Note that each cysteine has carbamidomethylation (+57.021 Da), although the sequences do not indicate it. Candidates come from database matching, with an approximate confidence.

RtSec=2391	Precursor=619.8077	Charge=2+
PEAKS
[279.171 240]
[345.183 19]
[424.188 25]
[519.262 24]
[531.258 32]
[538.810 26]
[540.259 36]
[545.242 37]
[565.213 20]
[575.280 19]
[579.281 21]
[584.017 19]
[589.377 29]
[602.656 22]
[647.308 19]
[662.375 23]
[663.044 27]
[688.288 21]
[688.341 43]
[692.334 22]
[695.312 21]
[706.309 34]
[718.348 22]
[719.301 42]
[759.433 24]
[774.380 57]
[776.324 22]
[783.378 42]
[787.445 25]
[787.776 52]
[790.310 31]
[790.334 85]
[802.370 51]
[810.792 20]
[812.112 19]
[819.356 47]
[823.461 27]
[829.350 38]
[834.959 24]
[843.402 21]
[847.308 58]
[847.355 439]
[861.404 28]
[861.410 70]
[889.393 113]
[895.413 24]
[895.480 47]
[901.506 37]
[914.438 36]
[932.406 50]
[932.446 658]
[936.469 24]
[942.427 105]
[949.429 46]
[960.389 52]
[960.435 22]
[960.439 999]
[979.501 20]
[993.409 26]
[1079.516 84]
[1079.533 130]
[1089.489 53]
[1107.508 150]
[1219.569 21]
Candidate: ASGSSREDGIFL, probability 0.90
Mods: none
Chemical formula: C52H83N15O20
Theoretical neutral mass: 1237.5939 Da
Explained intensity: 62%
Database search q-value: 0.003
Order not fixed by the main ion series: A1-D8
Assigned peaks:
b10: 960.439
a10: 932.446
b9: 847.355
y2: 279.171
b11: 1107.508
b10-H2O: 942.427
b8: 790.334
a11: 1079.516
b11-H2O: 1089.489
a9: 819.356
b9-H2O: 829.350
y11-H2O++: 575.280

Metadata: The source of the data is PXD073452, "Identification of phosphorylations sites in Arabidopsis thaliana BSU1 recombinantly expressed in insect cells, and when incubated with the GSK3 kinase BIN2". Biological source: Arabidopsis thaliana. Proteins were cut into peptides with chymotrypsin.